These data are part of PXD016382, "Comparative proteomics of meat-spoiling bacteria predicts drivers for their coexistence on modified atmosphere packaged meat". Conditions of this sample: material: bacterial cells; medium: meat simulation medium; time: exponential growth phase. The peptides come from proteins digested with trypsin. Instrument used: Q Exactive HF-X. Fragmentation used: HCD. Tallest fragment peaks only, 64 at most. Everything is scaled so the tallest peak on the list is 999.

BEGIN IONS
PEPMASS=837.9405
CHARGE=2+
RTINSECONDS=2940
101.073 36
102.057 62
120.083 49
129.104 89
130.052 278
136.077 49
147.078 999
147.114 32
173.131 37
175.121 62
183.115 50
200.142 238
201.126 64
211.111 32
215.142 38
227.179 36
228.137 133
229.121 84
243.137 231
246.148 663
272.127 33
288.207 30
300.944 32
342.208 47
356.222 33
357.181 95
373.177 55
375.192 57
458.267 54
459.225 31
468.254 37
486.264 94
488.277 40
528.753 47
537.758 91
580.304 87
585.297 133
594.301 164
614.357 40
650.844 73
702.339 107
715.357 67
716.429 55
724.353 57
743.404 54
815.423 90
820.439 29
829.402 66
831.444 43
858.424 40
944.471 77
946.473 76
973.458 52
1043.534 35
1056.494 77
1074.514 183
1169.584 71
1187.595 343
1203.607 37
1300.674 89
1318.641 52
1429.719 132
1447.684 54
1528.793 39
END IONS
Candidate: VGDTIKEDDTLLEVQ (99%)
Formula: C71H119N17O29
Calculated mass: 1673.8360 Da
Species: Carnobacterium maltaromaticum
Measured neutral mass: 1673.866 Da
Fragment annotation: 101.073 Q immonium, 102.057 E immonium, 129.104 a2, 130.052 y1-NH3, 147.078 y1, 215.142 internal TI, 227.179 internal LL, 228.137 y2-H2O, 229.121 y2-NH3, 243.137 internal LE, 246.148 y2, 272.127 b3, 342.208 internal LEV, 356.222 internal LLE, 357.181 y3-H2O, 373.177 b4, 375.192 y3, 458.267 a5, 468.254 b5-H2O, 486.264 b5, 488.277 y4, 528.753 b10-H2O²⁺, 537.758 b10²⁺, 585.297 b11-H2O²⁺, 594.301 b11²⁺, 614.357 b6, 650.844 b12²⁺, 715.357 b13²⁺, 743.404 b7, 858.424 b8, 973.458 b9, 1056.494 b10-H2O, 1074.514 b10, 1169.584 b11-H2O, 1187.595 b11, 1300.674 b12, 1429.719 b13, 1528.793 b14